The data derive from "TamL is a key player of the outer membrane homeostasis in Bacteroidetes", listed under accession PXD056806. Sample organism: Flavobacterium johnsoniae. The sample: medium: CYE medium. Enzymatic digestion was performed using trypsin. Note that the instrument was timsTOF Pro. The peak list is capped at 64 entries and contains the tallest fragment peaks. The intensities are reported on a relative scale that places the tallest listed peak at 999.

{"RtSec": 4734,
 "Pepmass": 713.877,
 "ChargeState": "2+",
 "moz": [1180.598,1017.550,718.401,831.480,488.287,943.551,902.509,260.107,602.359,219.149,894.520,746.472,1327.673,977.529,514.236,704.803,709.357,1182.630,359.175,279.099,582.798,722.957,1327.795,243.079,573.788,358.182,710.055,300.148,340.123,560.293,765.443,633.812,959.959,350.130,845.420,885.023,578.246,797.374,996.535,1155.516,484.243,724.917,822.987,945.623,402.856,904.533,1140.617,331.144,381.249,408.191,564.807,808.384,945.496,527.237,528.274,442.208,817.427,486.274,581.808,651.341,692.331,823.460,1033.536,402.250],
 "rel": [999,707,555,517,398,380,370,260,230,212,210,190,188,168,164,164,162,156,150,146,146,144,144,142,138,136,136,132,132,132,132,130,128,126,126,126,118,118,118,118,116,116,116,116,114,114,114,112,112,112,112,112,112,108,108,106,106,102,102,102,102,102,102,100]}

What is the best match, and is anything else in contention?
VFYDAIDIIETK
Assignment confidence: 99%

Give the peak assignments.
219.149	a2
581.808	y10-H2O²⁺
709.357	b6
718.401	y6
831.480	y7
902.509	y8
1017.550	y9
1180.598	y10
1327.673	y11

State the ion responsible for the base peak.
The ion y10 accounts for m/z 1180.598: the last 10 residues (YDAIDIIETK), charge 1+.

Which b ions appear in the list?
b6.

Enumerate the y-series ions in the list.
y6, y7, y8, y9, y10 and y11.

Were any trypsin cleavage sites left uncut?
The peptide contains none.